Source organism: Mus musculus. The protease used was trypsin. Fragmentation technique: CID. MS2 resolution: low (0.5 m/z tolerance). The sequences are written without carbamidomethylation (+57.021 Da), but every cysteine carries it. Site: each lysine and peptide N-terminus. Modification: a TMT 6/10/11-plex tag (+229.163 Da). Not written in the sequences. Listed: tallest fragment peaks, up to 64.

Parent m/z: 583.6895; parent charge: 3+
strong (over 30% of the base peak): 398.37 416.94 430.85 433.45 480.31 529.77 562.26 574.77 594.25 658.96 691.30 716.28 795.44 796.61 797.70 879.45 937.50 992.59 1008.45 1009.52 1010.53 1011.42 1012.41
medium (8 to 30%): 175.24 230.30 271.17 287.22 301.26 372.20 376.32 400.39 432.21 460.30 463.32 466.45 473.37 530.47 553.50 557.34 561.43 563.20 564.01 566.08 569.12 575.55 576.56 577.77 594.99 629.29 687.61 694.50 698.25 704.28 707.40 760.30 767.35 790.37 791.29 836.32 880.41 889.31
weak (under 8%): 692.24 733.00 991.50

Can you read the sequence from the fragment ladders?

The uncharged mass of the precursor at m/z 583.6895 (3+) is 1748.047 Da.

y series from the C-terminal end, starting value H2O + H+ (19.018):
y1 376.32: +357.30 = K(+229.16)
y2 433.45: +57.13 = G
y3 562.26: +128.81 = E
y4 691.30: +129.04 = E
y5 790.37: +99.07 = V
y6 889.31: +98.94 = V
End of the y ladder to MH+: 859.74 = a stretch that the mass alone does not identify

The steps fix (859.74 Da)VVEEGK, where a mass stands for residues that they leave open.

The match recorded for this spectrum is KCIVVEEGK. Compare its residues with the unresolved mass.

Gap 859.74 -> [TMT6plex]-K[TMT6plex]C[Carbamidomethyl]I (859.536)
Calculated mass 1748.047 Da; observed 1748.047 Da.

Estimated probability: 0.99
Peak identities:
y1+: 376.32
b3++: 430.85
y2+: 433.45
b4++: 480.31
b5++: 529.77
y3+: 562.26
y3+ M+1: 563.20
parent-H2O+++: 577.77
b6++: 594.25
b7++: 658.96
b8++: 687.61
y4+: 691.30
y4+ M+1: 692.24
y5+: 790.37
y5+ M+1: 791.29
y6+: 889.31